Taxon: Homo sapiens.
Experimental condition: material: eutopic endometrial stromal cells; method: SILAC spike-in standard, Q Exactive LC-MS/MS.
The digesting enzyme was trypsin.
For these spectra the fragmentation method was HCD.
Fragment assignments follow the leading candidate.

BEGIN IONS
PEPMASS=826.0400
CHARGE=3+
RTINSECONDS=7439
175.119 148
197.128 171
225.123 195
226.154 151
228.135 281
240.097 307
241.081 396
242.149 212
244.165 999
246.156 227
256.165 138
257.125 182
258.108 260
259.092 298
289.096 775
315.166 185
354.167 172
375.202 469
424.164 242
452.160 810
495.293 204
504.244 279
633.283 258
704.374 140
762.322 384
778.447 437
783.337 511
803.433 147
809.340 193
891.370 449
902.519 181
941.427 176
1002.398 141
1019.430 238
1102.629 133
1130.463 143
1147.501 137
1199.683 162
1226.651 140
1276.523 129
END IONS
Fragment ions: {"175.119": "y1", "246.156": "y2", "375.202": "y3", "504.244": "y4", "633.283": "y5", "762.322": "y6", "891.370": "y7", "1019.430": "y8", "1147.501": "y9", "1276.523": "y10", "242.149": "b2", "1002.398": "y8-NH3", "1130.463": "y9-NH3", "225.123": "b2-NH3", "354.167": "b3-NH3", "941.427": "b8-NH3", "315.166": "internal NSL"}
Match: QLEEEKNSLQEQQEEEEEAR isolated at M+1
Confidence in the match: 0.65
Could also be: QLEEEKN[+0.9840]SLQEQQEEEEEAR, probability 0.10; QLEEEKNSLQ[+0.9840]EQQEEEEEAR, probability 0.05; Q[+0.9840]LEEEKNSLQEQQEEEEEAR, probability 0.05
Source protein: Myosin-10 (MYH10, P35580) | Residues: 1340-1359